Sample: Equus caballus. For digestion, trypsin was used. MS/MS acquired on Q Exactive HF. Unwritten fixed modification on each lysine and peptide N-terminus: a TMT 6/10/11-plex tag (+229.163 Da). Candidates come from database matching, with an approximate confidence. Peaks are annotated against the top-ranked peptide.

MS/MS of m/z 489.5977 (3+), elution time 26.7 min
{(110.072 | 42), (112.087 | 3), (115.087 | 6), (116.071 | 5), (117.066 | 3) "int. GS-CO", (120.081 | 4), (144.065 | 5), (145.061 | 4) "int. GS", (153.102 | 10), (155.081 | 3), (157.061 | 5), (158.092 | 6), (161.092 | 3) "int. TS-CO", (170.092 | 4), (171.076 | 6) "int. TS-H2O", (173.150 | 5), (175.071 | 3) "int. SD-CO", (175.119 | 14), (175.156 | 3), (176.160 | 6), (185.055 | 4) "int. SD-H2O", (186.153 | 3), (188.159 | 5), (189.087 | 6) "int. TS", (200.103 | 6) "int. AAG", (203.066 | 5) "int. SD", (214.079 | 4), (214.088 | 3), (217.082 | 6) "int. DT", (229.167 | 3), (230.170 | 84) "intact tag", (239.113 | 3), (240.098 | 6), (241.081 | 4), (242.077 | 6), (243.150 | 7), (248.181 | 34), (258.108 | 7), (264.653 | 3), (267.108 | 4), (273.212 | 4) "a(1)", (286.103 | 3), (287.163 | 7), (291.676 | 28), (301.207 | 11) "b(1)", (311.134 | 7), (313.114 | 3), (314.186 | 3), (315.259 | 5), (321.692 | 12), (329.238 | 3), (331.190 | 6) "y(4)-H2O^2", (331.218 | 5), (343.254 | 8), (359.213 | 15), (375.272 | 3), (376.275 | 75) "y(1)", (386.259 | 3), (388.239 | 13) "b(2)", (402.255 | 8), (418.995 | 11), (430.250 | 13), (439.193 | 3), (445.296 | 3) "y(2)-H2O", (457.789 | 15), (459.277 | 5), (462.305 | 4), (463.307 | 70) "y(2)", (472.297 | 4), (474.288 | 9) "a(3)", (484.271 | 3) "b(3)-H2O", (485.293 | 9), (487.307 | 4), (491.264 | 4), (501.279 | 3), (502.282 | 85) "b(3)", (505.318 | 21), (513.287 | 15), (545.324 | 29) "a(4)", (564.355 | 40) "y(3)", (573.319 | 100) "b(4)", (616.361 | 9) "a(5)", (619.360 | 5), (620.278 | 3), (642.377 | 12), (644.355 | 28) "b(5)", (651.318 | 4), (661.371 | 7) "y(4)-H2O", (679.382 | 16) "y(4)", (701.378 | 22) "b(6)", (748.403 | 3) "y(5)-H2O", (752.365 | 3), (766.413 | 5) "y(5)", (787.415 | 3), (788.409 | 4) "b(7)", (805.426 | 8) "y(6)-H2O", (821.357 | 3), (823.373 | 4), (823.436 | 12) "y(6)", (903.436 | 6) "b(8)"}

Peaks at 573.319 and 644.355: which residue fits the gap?
Delta = 71.036; match: alanine (A) (residue mass 71.037).

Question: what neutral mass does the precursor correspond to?
1465.771 Da, calculated as (m/z − 1.00728) × 3.

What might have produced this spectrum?
ASNAAGSDTSK
Match confidence: near certain

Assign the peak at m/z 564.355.
The identity of the m/z 564.355 peak is y(3): the last 3 residues (TSK), charge 1+.